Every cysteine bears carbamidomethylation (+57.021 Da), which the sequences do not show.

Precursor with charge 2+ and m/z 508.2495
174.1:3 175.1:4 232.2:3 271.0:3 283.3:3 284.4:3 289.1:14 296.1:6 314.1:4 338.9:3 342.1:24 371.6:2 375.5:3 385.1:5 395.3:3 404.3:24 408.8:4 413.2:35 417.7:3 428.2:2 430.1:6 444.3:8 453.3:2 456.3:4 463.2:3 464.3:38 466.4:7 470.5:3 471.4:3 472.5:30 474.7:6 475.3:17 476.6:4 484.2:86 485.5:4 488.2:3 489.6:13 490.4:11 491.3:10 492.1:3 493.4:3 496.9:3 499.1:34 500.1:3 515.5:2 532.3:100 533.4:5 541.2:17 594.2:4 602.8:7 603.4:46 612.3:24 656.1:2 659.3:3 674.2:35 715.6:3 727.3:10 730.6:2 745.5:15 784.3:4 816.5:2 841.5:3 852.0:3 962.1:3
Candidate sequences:
1. GAAAAAAGADGGR [0.99]
Molecular formula: C39H66N16O16
Calculated monoisotopic mass: 1014.4843 Da
Precursor mass error: +0.2 ppm
Matched intensity: 70%
Cleavages seen: 9 of 12
Organism: Nephila pilipes
Peptide ends: one end was not made by the enzyme
Stretches of unproven order: G1-A4
Annotation: 532.3 = y6 | 484.2 = b7 | 603.4 = y7 | 674.2 = y8 | 413.2 = b6 | 499.1 = precursor-H2O^2 | 342.1 = b5 | 404.3 = y4 | 612.3 = b9 | 541.2 = b8 | 475.3 = y5 | 745.5 = y9 | 289.1 = y3 | 727.3 = b10 | 466.4 = b7-H2O | 533.4 = y6 isotope | 784.3 = b11 | 314.1 = a5 | 594.2 = b9-H2O | 175.1 = y1 | 841.5 = b12 | 232.2 = y2 | 395.3 = b6-H2O

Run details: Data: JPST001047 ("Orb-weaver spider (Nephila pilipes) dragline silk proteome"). The sample was sourced from Nephila pilipes. Sample details: material: dragline silk. For digestion, trypsin was used. Acquisition was done on LTQ Orbitrap. Fragments were measured at unit resolution, so match them within 0.5 m/z.